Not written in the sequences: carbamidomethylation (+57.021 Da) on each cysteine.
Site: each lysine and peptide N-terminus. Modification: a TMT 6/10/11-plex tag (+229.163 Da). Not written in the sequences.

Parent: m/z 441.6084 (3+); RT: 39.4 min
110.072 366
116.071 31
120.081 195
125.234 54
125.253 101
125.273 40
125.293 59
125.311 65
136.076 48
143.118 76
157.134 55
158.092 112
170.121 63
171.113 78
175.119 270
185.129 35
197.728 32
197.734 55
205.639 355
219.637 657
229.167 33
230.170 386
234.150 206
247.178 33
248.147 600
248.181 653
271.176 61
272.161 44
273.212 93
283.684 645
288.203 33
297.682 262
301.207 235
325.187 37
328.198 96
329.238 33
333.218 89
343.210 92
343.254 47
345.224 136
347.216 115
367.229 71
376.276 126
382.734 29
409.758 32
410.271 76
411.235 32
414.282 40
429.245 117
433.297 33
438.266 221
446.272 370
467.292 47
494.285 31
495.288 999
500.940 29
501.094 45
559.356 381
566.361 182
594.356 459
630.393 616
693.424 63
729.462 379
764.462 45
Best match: AHGVVALTGLR - 99%
Modified residues: only the fixed ones
Elemental formula: C56[13C]4H104N17[15N]O15
Calculated monoisotopic mass: 1321.8033 Da
Error: +0.0 ppm
Intensity explained: 69%
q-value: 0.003
Source protein: Hemoglobin subunit beta-1 (hbb1, P84610)
Taxon: Gadus morhua
Neutral mass: 1321.803 Da
Residues whose order the peaks leave open: none
Interpreted peaks:
* 110.072 = Imm-H
* 143.118 = int(VA-CO)
* 157.134 = int(AL-CO)
* 158.092 = y1-NH3
* 171.113 = int(VA)
* 175.119 = y1
* 185.129 = int(AL)
* 219.637 = b2^2
* 230.170 = cleaved tag
* 248.147 = b3^2
* 271.176 = y2-NH3
* 272.161 = int(LTG)
* 273.212 = a1
* 288.203 = y2
* 297.682 = b4^2
* 301.207 = b1
* 328.198 = y3-NH3
* 345.224 = y3
* 347.216 = b5^2
* 382.734 = b6^2
* 410.271 = a2
* 429.245 = y4-NH3
* 438.266 = b2
* 446.272 = y4
* 467.292 = a3
* 495.288 = b3
* 559.356 = y5
* 566.361 = a4
* 594.356 = b4
* 630.393 = y6
* 693.424 = b5
* 729.462 = y7
* 764.462 = b6

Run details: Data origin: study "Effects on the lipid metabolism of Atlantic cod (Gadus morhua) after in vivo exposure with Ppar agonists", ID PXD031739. The biological source of the sample is Gadus morhua. Liver lysed in urea, trypsin digested, TMT 10-plex labelled, high-pH reversed-phase fractionated into 8 fractions, 2-hour nano-LC gradient, Q Exactive HF. Conditions of this sample: material: liver. The digest was prepared with trypsin. Tandem mass spectra were obtained by HCD.